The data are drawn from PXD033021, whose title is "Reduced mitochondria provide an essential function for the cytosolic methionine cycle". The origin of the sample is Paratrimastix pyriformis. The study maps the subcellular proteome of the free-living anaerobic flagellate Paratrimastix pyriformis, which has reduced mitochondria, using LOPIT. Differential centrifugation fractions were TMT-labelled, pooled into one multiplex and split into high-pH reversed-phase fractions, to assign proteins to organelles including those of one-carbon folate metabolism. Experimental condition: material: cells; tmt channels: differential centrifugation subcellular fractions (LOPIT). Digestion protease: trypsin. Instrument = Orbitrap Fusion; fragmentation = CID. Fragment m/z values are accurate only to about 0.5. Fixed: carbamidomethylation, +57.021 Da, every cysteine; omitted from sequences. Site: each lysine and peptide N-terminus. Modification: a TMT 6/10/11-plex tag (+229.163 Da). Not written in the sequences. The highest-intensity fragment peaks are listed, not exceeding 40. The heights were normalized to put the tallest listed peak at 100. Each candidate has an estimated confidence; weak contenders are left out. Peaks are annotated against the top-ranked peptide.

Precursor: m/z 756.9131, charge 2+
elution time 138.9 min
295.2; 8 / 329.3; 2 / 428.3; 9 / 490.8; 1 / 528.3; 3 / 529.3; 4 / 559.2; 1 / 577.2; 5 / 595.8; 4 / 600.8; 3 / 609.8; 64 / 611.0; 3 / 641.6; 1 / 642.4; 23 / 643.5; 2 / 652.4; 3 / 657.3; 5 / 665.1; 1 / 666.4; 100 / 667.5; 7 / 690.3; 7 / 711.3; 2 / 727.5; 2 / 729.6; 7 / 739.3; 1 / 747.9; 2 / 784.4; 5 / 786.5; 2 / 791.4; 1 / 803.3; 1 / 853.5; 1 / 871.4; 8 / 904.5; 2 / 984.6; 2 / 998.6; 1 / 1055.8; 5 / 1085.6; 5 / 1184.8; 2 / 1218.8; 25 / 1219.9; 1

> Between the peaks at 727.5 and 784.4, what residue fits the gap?
Observed difference: 56.9. Matching residue: glycine (G). Residue mass: 57.0.

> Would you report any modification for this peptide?
No, nothing to report.

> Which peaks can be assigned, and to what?
1218.8: b10, 642.4: b4, 428.3: b2, 871.4: y8, 295.2: y2, 729.6: b5, 784.4: y7, 1085.6: y10, 1055.8: b9, 529.3: b3, 747.9: precursor-H2O^2+, 329.3: b1, 727.5: y6, 786.5: b6, 643.5: b4 isotope, 1219.9: b10 isotope

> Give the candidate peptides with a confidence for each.
VVTISGPDGYIY [very high, 99%]

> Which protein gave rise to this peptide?
Glutamate dehydrogenase (PAPYR_6291, A0ABQ8UHX7), residues 256 to 267 (not unique: other genes encoding it, 1).

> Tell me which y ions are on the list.
y2, y6, y7, y8 and y10.

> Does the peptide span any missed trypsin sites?
No site was missed.